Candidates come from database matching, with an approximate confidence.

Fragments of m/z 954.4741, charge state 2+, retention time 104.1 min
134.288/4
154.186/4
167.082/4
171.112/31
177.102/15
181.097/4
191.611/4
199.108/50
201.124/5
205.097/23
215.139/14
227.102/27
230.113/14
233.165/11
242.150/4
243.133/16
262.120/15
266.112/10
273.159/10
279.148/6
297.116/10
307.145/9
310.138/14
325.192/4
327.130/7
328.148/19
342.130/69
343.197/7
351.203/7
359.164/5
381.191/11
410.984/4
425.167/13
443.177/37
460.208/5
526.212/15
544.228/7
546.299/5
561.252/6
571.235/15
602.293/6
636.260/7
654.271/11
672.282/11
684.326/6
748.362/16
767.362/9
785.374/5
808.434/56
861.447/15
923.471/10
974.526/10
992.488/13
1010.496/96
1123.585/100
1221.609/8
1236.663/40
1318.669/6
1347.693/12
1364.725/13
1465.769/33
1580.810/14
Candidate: TPEDTQIISDRFLEML
Conf.: 98%
Chemical formula: C83H134N20O29S
Monoisotopic mass: 1906.9346 Da
Mass error: -0.5 ppm
Matched intensity: 76%
Cleavages seen: 9 of 15
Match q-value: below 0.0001
From protein: Arginine repressor (argR, A0A0B6ATY5)
Species: Priestia megaterium
Observed mass: 1906.934 Da
Fragment matches:
171.11,a(2)
181.10,b(2)-H2O
199.11,b(2)
201.12,internal IS
215.14,internal LE-CO
227.10,internal PE
230.11,internal TQ
242.15,internal QI
243.13,internal LE
310.14,b(3)-H2O
328.15,b(3)
342.13,internal PED
343.20,internal TQI
425.17,b(4)-H2O
443.18,b(4)
526.21,b(5)-H2O
544.23,b(5)
571.24,internal PEDTQ
654.27,b(6)-H2O
672.28,b(6)
767.36,b(7)-H2O
785.37,b(7)
808.43,y(6)
923.47,y(7)
992.49,y(8)-H2O
1010.50,y(8)
1123.59,y(9)
1236.66,y(10)
1347.69,y(11)-NH3
1364.73,y(11)
1465.77,y(12)
1580.81,y(13)

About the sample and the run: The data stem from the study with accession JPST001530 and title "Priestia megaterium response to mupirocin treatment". Taxon: Priestia megaterium NBRC 15308 = ATCC 14581. Experimental condition: strain: NBRC 15308 (ATCC 14581). Protease for the digest: trypsin. Spectra from Q Exactive.